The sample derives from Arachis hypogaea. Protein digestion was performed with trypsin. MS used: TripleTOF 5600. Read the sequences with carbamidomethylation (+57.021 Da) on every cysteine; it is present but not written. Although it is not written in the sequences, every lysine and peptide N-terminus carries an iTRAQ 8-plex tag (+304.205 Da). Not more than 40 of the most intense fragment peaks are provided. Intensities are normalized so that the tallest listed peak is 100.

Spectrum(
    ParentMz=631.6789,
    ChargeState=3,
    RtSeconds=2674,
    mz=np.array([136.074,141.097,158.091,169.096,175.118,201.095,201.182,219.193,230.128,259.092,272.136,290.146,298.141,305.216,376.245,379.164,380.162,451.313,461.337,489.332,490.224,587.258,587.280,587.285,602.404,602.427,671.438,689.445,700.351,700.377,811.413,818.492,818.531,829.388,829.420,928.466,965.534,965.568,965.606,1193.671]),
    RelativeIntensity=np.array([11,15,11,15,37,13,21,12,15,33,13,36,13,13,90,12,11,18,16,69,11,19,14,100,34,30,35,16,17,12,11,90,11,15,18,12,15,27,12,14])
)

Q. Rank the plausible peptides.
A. {"ALLSEFVEIPAEN[+0.9840]R": "99%"}

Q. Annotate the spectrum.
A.
y1-NH3: 158.091
int(PA): 169.096
y1: 175.118
y3-H2O 2+: 201.095
y2-H2O: 272.136
y2: 290.146
int(PAE): 298.141
b1: 376.245
a2: 461.337
b2: 489.332
y4: 490.224
y5: 587.280
b3: 602.427
b4-H2O: 671.438
b4: 689.445
y6: 700.351
b5: 818.492
y7: 829.420
y8: 928.466
b6: 965.568
b8: 1193.671

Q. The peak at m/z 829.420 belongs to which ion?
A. The annotation at m/z 829.420 is y7, which stands for the last 7 residues (EIPAENR), charge 1+.

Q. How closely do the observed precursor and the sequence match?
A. From the calculated m/z, 631.6805, an error of -2.6 ppm follows.

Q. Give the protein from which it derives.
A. AAA+ ATPase domain-containing protein (Ahy_A03g010386, A0A445DM32), residues 676 to 689 (other genes whose proteins hold it: 1).